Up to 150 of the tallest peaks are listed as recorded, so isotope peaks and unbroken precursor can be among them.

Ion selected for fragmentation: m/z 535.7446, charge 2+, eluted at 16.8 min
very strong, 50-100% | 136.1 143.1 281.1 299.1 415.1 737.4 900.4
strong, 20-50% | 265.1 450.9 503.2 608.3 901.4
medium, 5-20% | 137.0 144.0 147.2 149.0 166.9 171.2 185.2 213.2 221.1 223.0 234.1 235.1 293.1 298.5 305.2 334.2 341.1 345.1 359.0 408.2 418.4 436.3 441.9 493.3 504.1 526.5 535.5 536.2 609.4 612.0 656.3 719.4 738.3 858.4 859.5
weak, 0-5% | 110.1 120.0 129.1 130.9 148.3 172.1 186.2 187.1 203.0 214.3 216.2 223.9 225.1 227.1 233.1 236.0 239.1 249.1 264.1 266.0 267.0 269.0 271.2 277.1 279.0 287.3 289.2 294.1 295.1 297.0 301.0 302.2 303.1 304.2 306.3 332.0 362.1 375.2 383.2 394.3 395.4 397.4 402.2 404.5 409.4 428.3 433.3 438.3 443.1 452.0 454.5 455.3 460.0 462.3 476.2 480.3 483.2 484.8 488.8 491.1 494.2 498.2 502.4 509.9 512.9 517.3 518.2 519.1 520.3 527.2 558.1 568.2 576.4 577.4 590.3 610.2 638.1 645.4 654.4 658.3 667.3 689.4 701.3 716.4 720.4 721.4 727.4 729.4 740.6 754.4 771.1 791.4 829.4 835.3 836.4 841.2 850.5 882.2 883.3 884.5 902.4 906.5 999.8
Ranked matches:
* GIYEDGMASK - 0.99
PTMs: none; Formula: C45H71N11O17S; Precursor error: -0.3 ppm; Explained intensity: 45%; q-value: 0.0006; Stretches of unproven order: G1-I2
Peak identities: y1 147.2, y2 234.1, y3 305.2, y4 436.3, y5 493.3, y6 608.3, y7 737.4, y8 900.4, y8(2+) 450.9, b2 171.2, b3 334.2, y1-H2O 129.1, y2-H2O 216.2, y6-H2O 590.3, y8-H2O(2+) 441.9, b9-H2O 906.5, a2 143.1, p-H2O(2+) 526.5, Y immonium 136.1, y5 isotope 494.2, y6 isotope 609.4, y7 isotope 738.3, y8 isotope 901.4

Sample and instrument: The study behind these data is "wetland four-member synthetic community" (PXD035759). Experimental condition: organism: Ruminiclostridium cellulolyticum + Desulfovibrio vulgaris + Methanospirillum hungatei + Methanosaeta concilii; strain: H10 + Hildenborough + JF-1 + GP6; material: cells (quad-culture cell pellet); medium: modified VM medium with 10 g/L cellulose. Proteolysis: trypsin. Recorded with HCD fragmentation (instrument: LTQ Orbitrap Elite). Expect fragment mass errors of up to 0.5 m/z.